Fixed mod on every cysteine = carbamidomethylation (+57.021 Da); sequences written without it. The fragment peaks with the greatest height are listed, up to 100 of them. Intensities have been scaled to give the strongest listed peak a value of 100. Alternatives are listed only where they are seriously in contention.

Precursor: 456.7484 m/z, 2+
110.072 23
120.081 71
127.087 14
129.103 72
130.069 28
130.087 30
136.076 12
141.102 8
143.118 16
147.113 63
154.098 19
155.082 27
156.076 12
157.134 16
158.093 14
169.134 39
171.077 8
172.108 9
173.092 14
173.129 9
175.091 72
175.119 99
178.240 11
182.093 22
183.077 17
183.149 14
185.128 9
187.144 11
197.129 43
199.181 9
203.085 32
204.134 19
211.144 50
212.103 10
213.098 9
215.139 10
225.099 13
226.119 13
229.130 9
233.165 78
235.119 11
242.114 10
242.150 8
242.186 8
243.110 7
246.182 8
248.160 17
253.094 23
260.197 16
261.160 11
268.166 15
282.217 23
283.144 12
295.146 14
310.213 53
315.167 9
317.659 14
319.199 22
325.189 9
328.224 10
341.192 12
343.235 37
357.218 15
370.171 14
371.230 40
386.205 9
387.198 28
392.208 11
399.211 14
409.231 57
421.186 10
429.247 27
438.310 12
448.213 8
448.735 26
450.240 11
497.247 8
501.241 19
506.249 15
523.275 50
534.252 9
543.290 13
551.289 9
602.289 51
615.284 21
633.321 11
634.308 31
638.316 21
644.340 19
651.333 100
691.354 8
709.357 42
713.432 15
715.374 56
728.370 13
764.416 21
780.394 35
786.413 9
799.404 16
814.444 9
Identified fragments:
mz,ion
175.119,y1
399.211,y3
615.284,y5
728.370,y6
799.404,y7
185.128,b2
158.093,y1-NH3
157.134,a2
110.072,H immonium
Top hit: IAITDHSR [85%]
Modified residues: none
Calculated monoisotopic mass: 911.4825 Da
Share of listed intensity explained: 10%
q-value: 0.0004

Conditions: The sample material stems from Moorella thermoacetica ATCC 39073. Sample details: strain: ATCC 39073. Cleaved with trypsin. Spectra were acquired by HCD fragmentation; the instrument was Orbitrap Fusion Lumos.